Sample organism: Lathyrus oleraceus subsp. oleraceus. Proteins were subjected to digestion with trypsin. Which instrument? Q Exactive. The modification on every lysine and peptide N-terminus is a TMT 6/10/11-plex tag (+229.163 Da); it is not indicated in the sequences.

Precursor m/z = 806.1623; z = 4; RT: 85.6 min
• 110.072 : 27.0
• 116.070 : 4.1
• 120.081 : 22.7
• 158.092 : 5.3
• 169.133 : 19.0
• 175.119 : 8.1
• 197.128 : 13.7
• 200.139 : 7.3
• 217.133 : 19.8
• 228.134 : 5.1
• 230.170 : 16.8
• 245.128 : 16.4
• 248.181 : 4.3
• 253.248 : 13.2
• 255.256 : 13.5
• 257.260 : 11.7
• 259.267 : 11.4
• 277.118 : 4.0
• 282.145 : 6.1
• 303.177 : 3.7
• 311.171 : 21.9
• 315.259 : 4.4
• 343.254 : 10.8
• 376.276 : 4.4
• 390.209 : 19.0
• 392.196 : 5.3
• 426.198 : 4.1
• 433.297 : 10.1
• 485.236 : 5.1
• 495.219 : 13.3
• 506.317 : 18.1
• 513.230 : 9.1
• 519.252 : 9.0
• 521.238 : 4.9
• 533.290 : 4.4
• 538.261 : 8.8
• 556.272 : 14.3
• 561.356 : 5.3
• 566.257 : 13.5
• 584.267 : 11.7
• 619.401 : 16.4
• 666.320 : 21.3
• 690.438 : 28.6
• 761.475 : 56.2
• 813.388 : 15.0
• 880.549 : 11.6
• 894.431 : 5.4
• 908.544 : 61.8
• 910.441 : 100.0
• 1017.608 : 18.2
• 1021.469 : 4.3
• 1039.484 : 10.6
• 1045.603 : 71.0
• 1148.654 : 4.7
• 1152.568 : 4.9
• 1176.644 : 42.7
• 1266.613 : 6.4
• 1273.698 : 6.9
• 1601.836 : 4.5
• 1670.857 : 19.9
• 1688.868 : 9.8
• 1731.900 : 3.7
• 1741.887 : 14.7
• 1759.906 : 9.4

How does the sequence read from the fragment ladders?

The neutral mass calculated from the precursor m/z 806.1623 and charge 4+ is 3220.620 Da.

y ions: C-terminus first, starting mass water plus a proton (19.018):
y1 175.119: +156.101 = R
y 303.177: +128.058 = a gap that fits Q, or A + G (order open)
y 390.209: +87.032 = S
y 519.252: +129.043 = E
y 666.320: +147.068 = F
y 813.388: +147.068 = F
y 910.441: +97.053 = P
y 1039.484: +129.043 = E
y 1152.568: +113.084 = L/I
y 1266.613: +114.045 = N
Subtract the last y ion from the whole peptide (MH+): 1955.01 = residues not identified by this step

b ions: N-terminus first, starting mass one proton (1.007):
b1 343.254: +342.247 = L/I with the terminal +229.16
b2 506.317: +163.063 = Y
b3 619.401: +113.084 = L/I
b4 690.438: +71.037 = A
b5 761.475: +71.037 = A
b6 908.544: +147.069 = F
b7 1045.603: +137.059 = H
b8 1176.644: +131.041 = M
b9 1273.698: +97.054 = P
b 1601.836: +328.138 = residues not identified by this step
b 1688.868: +87.032 = S
b 1759.906: +71.038 = A

b 1759.906 plus y 1266.613 differs from the neutral mass plus two protons by 196.12 = a gap that fits P + V (order open)

Together the steps give LYLAAFHMP{328.138}SA{196.12}NLEPFFES{128.058}R, with each open stretch written as its mass. Mass does not tell L from I, so L stands for either.

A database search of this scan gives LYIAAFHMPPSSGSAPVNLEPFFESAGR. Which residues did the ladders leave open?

PSSG weighs 328.138, for the gap of 328.138.
PV weighs 196.121, for the gap of 196.12.
AG weighs 128.059, for the gap of 128.058.
Whole peptide: calculated 3220.622 Da, measured 3220.620.

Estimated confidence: confident, 99%
Fragment assignments: 110.072 [immonium H]; 120.081 [immonium F]; 158.092 [y1-NH3]; 169.133 [int. PV-CO]; 175.119 [y1]; 197.128 [int. PV]; 200.139 [int. NL-CO]; 217.133 [int. PF-CO]; 228.134 [int. NL]; 230.170 [intact tag]; 245.128 [int. PF]; 277.118 [int. FE]; 282.145 [int. PPS]; 303.177 [y3]; 311.171 [int. PVN]; 315.259 [a1]; 343.254 [b1]; 390.209 [y4]; 392.196 [int. PFF]; 426.198 [int. PPSSG]; 506.317 [b2]; 513.230 [int. FHMP]; 519.252 [y5]; 521.238 [int. EPFF]; 619.401 [b3]; 666.320 [y6]; 690.438 [b4]; 761.475 [b5]; 813.388 [y7]; 880.549 [a6]; 908.544 [b6]; 910.441 [y8]; 1017.608 [a7]; 1021.469 [y9-H2O]; 1039.484 [y9]; 1045.603 [b7]; 1148.654 [a8]; 1152.568 [y10]; 1176.644 [b8]; 1266.613 [y11]; 1273.698 [b9]; 1601.836 [b13]; 1670.857 [b14-H2O]; 1688.868 [b14]; 1731.900 [a15]; 1741.887 [b15-H2O]; 1759.906 [b15]